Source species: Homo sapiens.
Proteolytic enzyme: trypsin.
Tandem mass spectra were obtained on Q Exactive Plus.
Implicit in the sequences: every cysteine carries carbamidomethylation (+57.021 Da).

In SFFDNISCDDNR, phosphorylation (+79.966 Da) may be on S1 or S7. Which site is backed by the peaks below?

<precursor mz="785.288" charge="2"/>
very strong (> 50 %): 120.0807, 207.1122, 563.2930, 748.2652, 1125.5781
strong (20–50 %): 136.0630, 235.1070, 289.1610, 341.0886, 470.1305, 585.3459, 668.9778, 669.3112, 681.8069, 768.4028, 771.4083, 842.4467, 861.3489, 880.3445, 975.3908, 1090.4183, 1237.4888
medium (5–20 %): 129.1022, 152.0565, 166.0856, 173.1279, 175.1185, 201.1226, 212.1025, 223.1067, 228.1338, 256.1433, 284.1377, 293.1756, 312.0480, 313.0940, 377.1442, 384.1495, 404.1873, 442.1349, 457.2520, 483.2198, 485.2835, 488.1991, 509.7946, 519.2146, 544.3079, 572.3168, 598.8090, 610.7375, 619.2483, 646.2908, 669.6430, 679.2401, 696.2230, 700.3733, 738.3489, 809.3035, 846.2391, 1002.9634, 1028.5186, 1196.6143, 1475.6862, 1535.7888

On the basis of b2 at 235.1070 and y6 at 846.2391, the site that fits is S7, not S1. The modified site is S7, giving SFFDNIS(+79.97)CDDNR.

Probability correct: 0.99
Assigned peaks:
m/z 120.0807: imm. F
m/z 175.1185: y1
m/z 207.1122: a2
m/z 235.1070: b2
m/z 289.1610: y2
m/z 377.1442: internal FDN
m/z 404.1873: y3
m/z 488.1991: y8-H3PO4++
m/z 519.2146: y4
m/z 619.2483: y10-H3PO4++
m/z 679.2401: y5
m/z 748.2652: y6-H3PO4
m/z 846.2391: y6
m/z 861.3489: y7-H3PO4
m/z 975.3908: y8-H3PO4
m/z 1090.4183: y9-H3PO4
m/z 1237.4888: y10-H3PO4